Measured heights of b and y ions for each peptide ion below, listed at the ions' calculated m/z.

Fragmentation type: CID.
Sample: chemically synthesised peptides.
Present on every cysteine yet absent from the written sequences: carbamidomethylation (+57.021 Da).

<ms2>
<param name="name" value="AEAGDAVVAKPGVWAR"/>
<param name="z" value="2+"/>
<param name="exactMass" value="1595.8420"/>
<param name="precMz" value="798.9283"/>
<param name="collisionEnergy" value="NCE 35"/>
<mz>272.124 432.235 442.759 444.173 492.293 515.210 541.827 577.346 588.325 614.278 634.859 663.370 685.378 698.888 713.346 763.410 784.384 813.473 884.510 912.479 983.578 1082.647 1153.684 1165.621 1268.711 1325.732 1422.738</mz>
<intensity>1.0 4.0 3.0 4.0 2.0 5.0 4.0 13.0 3.0 13.0 2.0 6.0 100.0 37.0 10.0 2.0 6.0 29.0 58.0 3.0 65.0 18.0 6.0 2.0 1.0 1.0 1.0</intensity>
<ann>"b3" "y3" "y8++" "b5" "y9++" "b6" "y10++" "y11++" "y5" "b7" "y12++" "y13++" "y6" "y14++" "b8" "y15++" "b9" "y7" "y8" "b10" "y9" "y10" "y11" "b13" "y12" "y13" "b15"</ann>
</ms2>

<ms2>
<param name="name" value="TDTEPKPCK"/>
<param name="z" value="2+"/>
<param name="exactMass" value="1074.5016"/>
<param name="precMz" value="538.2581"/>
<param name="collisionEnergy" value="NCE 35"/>
<mz>217.082 266.649 307.143 315.176 318.130 336.664 379.697 385.190 404.196 430.221 447.172 465.205 487.734 532.291 544.225 629.344 672.320 758.387 859.434 929.403</mz>
<intensity>15.0 3.0 2.0 6.0 12.0 4.0 1.0 5.0 28.0 84.0 19.0 13.0 18.0 86.0 1.0 100.0 6.0 20.0 18.0 9.0</intensity>
<ann>"b2" "y4++" "y2" "y5++" "b3" "b6++" "y6++" "b7++" "y3" "y7++" "b4" "b8++" "y8++" "y4" "b5" "y5" "b6" "y6" "y7" "b8"</ann>
</ms2>

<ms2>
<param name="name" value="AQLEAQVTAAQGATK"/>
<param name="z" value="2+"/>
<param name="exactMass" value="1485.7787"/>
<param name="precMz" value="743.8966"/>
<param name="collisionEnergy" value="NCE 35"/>
<mz>248.160 313.187 319.198 323.680 374.203 376.219 423.738 442.230 487.767 504.278 513.267 523.285 575.315 587.807 641.325 644.349 646.352 708.378 747.400 841.441 846.468 912.479 974.527 983.516 1045.564 1111.574 1168.596 1174.606 1239.633 1287.690 1340.680</mz>
<intensity>10.5 15.8 7.9 10.5 5.3 42.1 5.3 31.6 18.4 44.7 34.2 10.5 73.7 18.4 63.1 63.1 65.8 55.3 5.3 36.8 100.0 52.6 79.0 42.1 92.1 34.2 7.9 47.4 18.4 42.1 21.1</intensity>
<ann>"y2" "b3" "y3" "y7++" "y8++" "y4" "y9++" "b4" "y10++" "y5" "b5" "y11++" "y6" "y12++" "b6" "y13++" "y7" "y14++" "y8" "b8" "y9" "b9" "y10" "b10" "y11" "b11" "b12" "y12" "b13" "y13" "b14"</ann>
</ms2>

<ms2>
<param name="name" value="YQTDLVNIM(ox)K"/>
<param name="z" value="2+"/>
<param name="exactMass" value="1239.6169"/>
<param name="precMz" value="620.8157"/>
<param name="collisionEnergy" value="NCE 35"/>
<mz>292.129 294.148 393.177 407.232 475.255 508.204 521.275 539.284 720.356 733.428 834.399 848.455 947.483 949.502 1077.561 1094.519</mz>
<intensity>39.0 8.0 8.0 5.0 2.0 6.0 36.0 5.0 13.0 10.0 2.0 18.0 3.0 100.0 1.0 3.0</intensity>
<ann>"b2" "y2" "b3" "y3" "y8++" "b4" "y4" "y9++" "b6" "y6" "b7" "y7" "b8" "y8" "y9" "b9"</ann>
</ms2>

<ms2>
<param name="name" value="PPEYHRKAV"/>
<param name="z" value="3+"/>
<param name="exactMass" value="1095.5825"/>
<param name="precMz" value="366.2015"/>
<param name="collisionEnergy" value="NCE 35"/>
<mz>189.123 305.693 317.218 324.155 387.224 451.746 454.741 473.319 490.259 500.272 773.442</mz>
<intensity>1.0 1.0 1.0 5.0 13.0 4.0 5.0 2.0 5.0 100.0 1.0</intensity>
<ann>"y2" "y5++" "y3" "b3" "y6++" "y7++" "b7++" "y4" "b8++" "y8++" "y6"</ann>
</ms2>

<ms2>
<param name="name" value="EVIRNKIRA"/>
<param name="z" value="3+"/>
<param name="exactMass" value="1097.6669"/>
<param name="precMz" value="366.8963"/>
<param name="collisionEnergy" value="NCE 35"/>
<mz>246.156 359.240 379.243 427.266 435.785</mz>
<intensity>25.0 37.5 37.5 12.5 100.0</intensity>
<ann>"y2" "y3" "y6++" "b7++" "y7++"</ann>
</ms2>

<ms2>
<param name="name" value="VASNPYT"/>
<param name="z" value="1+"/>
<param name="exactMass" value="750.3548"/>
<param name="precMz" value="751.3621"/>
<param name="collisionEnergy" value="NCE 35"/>
<mz>258.145 283.129 372.188 380.182 469.241 494.225 581.257 632.304 652.294</mz>
<intensity>2.0 4.0 25.0 100.0 7.0 15.0 13.0 59.0 5.0</intensity>
<ann>"b3" "y2" "b4" "y3" "b5" "y4" "y5" "b6" "y6"</ann>
</ms2>